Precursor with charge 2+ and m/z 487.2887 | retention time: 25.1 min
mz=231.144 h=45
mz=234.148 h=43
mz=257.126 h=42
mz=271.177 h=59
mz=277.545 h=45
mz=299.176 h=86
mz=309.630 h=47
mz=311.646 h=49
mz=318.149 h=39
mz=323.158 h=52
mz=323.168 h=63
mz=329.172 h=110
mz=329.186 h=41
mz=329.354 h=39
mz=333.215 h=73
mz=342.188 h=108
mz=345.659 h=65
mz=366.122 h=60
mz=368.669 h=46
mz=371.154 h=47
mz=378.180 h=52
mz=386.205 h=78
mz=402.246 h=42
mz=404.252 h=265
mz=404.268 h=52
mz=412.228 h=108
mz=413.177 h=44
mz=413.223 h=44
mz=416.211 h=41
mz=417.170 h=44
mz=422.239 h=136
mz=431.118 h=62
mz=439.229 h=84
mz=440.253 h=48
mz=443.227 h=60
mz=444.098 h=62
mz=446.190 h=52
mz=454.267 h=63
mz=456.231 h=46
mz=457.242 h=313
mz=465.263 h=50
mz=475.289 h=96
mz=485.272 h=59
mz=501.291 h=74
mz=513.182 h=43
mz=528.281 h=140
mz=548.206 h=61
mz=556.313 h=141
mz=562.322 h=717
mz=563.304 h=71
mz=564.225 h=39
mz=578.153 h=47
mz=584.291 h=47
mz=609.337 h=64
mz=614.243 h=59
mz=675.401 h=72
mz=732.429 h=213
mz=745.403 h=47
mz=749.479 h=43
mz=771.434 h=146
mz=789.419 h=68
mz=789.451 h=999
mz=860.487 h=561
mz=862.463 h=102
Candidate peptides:
  LAGGISAAVSK [0.99]
Modified residues: none; Elemental formula: C42H76N12O14; Precursor error: +2.5 ppm; Share of listed intensity explained: 49%; Observed mass: 972.563 Da; Cleavage: one end was not made by the enzyme; Stretches of unproven order: S10-K11
Peak labels:
- 234.148: y2
- 271.177: a4
- 299.176: b4
- 329.186: int. GISA
- 333.215: y3
- 404.252: y4
- 475.289: y5
- 562.322: y6
- 675.401: y7
- 732.429: y8
- 771.434: y9-H2O
- 789.451: y9
- 860.487: y10

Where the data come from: Proteolysis: trypsin. Measured on timsTOF Pro.